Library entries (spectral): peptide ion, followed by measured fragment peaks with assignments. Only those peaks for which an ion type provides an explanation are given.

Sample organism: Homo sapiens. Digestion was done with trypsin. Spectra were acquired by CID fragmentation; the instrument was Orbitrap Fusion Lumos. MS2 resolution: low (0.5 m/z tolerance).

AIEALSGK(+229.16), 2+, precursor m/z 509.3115
314.20 = 6% = b3; 376.29 = 44% = y1; 377.40 = 14% = y1 M+1; 385.11 = 16% = b4; 417.20 = 23% = y6²⁺;
433.25 = 81% = y2; 434.29 = 12% = y2 M+1; 498.25 = 53% = b5; 499.16 = 7% = b5 M+1; 500.39 = 100% = precursor-H2O²⁺;
520.27 = 90% = y3; 521.17 = 15% = y3 M+1; 567.34 = 13% = b6-H2O; 585.30 = 53% = b6; 586.29 = 13% = b6 M+1;
624.33 = 10% = b7-H2O; 633.44 = 19% = y4; 642.33 = 23% = b7
Match confidence: confident

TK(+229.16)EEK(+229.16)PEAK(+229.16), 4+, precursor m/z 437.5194
230.19 = 9% = b2²⁺; 337.37 = 96% = y4²⁺; 344.36 = 9% = y5³⁺; 376.17 = 12% = y1; 377.11 = 3% = y1 M+1;
429.36 = 14% = y2-H2O; 447.27 = 9% = y2; 448.29 = 3% = y2 M+1; 459.32 = 6% = b2; 516.03 = 14% = y5²⁺;
537.93 = 100% = b5²⁺; 576.38 = 3% = y3; 645.02 = 8% = y7²⁺; 673.37 = 9% = y4
Match confidence: confident

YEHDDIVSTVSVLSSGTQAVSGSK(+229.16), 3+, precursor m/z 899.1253
376.27 = 33% = y1; 463.30 = 19% = y2; 520.32 = 55% = y3; 521.22 = 14% = y3 M+1; 607.36 = 100% = y4;
608.32 = 33% = y4 M+1; 619.56 = 8% = y11²⁺; 676.12 = 19% = y12²⁺; 706.41 = 43% = y5; 707.37 = 18% = y5 M+1;
769.42 = 11% = y14²⁺; 777.51 = 30% = y6; 778.51 = 16% = y6 M+1; 872.31 = 13% = b7; 986.70 = 29% = b19-H2O²⁺;
995.72 = 26% = b19²⁺; 1006.62 = 9% = y8; 1045.34 = 35% = b20²⁺; 1063.62 = 13% = y9; 1064.57 = 10% = y9 M+1;
1088.88 = 29% = b21²⁺; 1150.64 = 8% = y10; 1159.50 = 12% = b10; 1160.79 = 38% = b23²⁺; 1237.67 = 14% = y11;
1238.71 = 7% = y11 M+1; 1458.78 = 8% = b13
Match confidence: confident

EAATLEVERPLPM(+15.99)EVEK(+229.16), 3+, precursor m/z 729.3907
355.06 = 5% = b4-H2O; 376.25 = 12% = y1; 440.83 = 5% = y5²⁺; 468.19 = 14% = b5-H2O; 486.20 = 8% = b5;
489.18 = 78% = y6²⁺; 505.32 = 27% = y2; 506.14 = 4% = y2 M+1; 594.43 = 56% = y8²⁺; 604.38 = 10% = y3;
653.90 = 5% = b12²⁺; 662.80 = 9% = y15³⁺; 672.49 = 40% = y9²⁺; 696.28 = 21% = b7-H2O; 697.32 = 10% = b7-H2O M+1;
714.22 = 9% = b7; 715.10 = 4% = b7 M+1; 733.42 = 4% = y4; 736.97 = 25% = y10²⁺; 786.44 = 40% = y11²⁺;
792.09 = 8% = b14²⁺; 841.59 = 21% = b15²⁺; 843.37 = 9% = b8; 851.11 = 100% = y12²⁺; 907.57 = 25% = y13²⁺;
958.19 = 17% = y14²⁺; 977.51 = 8% = y6; 981.44 = 8% = b9-H2O; 993.63 = 6% = y15²⁺; 999.48 = 25% = b9;
1000.48 = 5% = b9 M+1; 1209.62 = 35% = b11; 1210.66 = 12% = b11 M+1
Match confidence: confident